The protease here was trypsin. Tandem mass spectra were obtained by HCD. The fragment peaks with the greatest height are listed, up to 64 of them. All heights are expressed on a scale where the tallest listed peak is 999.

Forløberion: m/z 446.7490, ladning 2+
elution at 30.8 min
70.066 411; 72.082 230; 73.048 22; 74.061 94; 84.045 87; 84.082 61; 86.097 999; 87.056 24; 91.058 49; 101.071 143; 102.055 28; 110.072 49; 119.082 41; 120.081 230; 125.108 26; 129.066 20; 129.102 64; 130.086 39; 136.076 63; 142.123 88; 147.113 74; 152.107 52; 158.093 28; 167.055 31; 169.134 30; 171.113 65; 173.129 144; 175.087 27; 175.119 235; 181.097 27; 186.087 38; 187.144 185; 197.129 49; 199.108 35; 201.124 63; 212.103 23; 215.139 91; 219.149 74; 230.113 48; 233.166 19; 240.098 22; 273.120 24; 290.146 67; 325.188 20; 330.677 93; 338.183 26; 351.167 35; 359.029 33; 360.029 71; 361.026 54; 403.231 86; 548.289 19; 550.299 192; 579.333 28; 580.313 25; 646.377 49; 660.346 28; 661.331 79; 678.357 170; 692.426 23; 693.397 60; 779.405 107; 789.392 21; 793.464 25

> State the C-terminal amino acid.
Arginine (R)

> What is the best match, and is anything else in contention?
LTQFLDR (confidence 0.99)

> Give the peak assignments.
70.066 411 ?; 72.082 230 ?; 73.048 22 ?; 74.061 94 imm. T; 84.045 87 imm. Q-NH3; 84.082 61 ?; 86.097 999 imm. L/I; 87.056 24 ?; 91.058 49 ?; 101.071 143 imm. Q; 102.055 28 ?; 110.072 49 ?; 119.082 41 ?; 120.081 230 imm. F; 125.108 26 ?; 129.066 20 ?; 129.102 64 ?; 130.086 39 ?; 136.076 63 ?; 142.123 88 ?; 147.113 74 ?; 152.107 52 ?; 158.093 28 y1-NH3; 167.055 31 ?; 169.134 30 ?; 171.113 65 ?; 173.129 144 ?; 175.087 27 ?; 175.119 235 y1; 181.097 27 ?; 186.087 38 ?; 187.144 185 a2; 197.129 49 b2-H2O; 199.108 35 ?; 201.124 63 ?; 212.103 23 int(TQ-H2O); 215.139 91 b2; 219.149 74 ?; 230.113 48 int(TQ); 233.166 19 ?; 240.098 22 ?; 273.120 24 y2-NH3; 290.146 67 y2; 325.188 20 b3-H2O; 330.677 93 y5-H2O++; 338.183 26 ?; 351.167 35 ?; 359.029 33 ?; 360.029 71 ?; 361.026 54 ?; 403.231 86 y3; 548.289 19 ?; 550.299 192 y4; 579.333 28 ?; 580.313 25 ?; 646.377 49 ?; 660.346 28 y5-H2O; 661.331 79 y5-NH3; 678.357 170 y5; 692.426 23 ?; 693.397 60 ?; 779.405 107 y6; 789.392 21 ?; 793.464 25 ?

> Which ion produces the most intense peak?
Identity of m/z 86.097: imm. L/I - the immonium ion of leucine or isoleucine.

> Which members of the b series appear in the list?
b2.

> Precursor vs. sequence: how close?
The calculated m/z equals 446.7480; accordingly, the error equals +2.3 ppm.